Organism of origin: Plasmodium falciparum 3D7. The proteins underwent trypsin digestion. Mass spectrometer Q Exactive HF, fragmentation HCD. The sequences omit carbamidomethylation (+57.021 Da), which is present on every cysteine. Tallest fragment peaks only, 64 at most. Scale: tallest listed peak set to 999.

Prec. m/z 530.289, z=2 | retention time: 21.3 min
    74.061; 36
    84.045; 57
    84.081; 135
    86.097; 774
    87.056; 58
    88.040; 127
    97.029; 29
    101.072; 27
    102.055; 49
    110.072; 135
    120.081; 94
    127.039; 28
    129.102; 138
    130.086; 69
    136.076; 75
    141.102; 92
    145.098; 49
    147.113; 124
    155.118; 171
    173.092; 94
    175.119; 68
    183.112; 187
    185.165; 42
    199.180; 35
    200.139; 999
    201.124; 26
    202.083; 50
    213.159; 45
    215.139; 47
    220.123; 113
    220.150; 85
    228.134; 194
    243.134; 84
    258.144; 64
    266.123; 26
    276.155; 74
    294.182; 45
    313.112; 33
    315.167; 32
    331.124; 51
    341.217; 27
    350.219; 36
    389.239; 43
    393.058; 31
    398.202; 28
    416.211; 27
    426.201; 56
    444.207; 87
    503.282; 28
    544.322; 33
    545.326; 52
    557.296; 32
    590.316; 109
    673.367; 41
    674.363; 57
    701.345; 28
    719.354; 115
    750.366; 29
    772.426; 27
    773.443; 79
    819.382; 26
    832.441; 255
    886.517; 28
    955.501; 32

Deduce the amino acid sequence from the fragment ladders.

Charge 2+ and m/z 530.289 put the neutral mass of the precursor at 1058.563 Da.

y ladder, read from the C-terminal end, beginning with water plus a proton (19.018):
y1 147.113: +128.095 = K
y2 276.155: +129.042 = E
y3 389.239: +113.084 = L/I
y4 503.282: +114.043 = N
y5 590.316: +87.034 = S
y6 719.354: +129.038 = E
y7 832.441: +113.087 = L/I
Step from the final y ion to the whole peptide (MH+): 227.13 = a gap consistent with A + R, or L/I + N, or Q + V

b ions, from the N-terminus, starting at a proton (1.007):
b2 228.134: +227.127 = a gap consistent with A + R, or L/I + N, or Q + V
b3 341.217: +113.083 = L/I
b5 557.296: +216.079 = a gap consistent with D + T, or E + S

Combined: (227.127 Da)LESNLEK. These steps give only the mass of each gap. Any L could be I.

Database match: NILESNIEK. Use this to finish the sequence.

227.127 Da is NI, whose residues add up to 227.127.
Its calculated mass is 1058.561 Da, and the precursor gives 1058.563.

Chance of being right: 99%
What each peak is: 200.139 a2+; 86.097 L/I immonium; 832.441 y7+; 228.134 b2+; 129.102 y1-H2O+; 84.081 K-NH3 immonium; 147.113 y1+; 719.354 y6+; 590.316 y5+; 444.207 internal LESN; 243.134 internal LE; 276.155 y2+; 130.086 y1-NH3+; 258.144 y2-H2O+; 87.056 a1+; 84.045 E-H2O immonium; 331.124 internal ESN; 202.083 internal SN; 102.055 E immonium; 215.139 internal LE-CO; 389.239 y3+; 313.112 internal ESN-H2O; 315.167 internal SNI; 557.296 b5+; 503.282 y4+; 701.345 y6-H2O+; 341.217 b3+